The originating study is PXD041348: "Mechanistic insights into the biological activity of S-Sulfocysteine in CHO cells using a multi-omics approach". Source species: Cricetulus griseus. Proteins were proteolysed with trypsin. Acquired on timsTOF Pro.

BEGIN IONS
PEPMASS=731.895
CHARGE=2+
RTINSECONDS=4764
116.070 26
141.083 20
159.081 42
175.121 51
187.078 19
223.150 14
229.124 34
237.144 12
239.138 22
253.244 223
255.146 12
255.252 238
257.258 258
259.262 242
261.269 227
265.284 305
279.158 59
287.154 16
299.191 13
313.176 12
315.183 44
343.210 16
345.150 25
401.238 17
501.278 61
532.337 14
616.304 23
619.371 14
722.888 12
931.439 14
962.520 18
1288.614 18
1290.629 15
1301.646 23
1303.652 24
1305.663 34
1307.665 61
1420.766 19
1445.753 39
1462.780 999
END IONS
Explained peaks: 175.121: y1+, 343.210: y3+, 501.278: y5+, 616.304: y6+, 931.439: y9+, 532.337: b2+, 619.371: b3+, 962.520: b6+, 255.146: y2-NH3+, 722.888: precursor-H2O++, 1462.780: precursor+
Best match: [TMTpro]-NISLDDASAPR
Est. probability: 0.90
Formula: C55[13C]7H104N16[15N]2O22 | Explained intensity: 37% | Cleavages seen: 6 of 10 | Observed mass: 1461.775 Da | Order taken from the database: N1-I2, L4-D5, A7-S8, A9-P10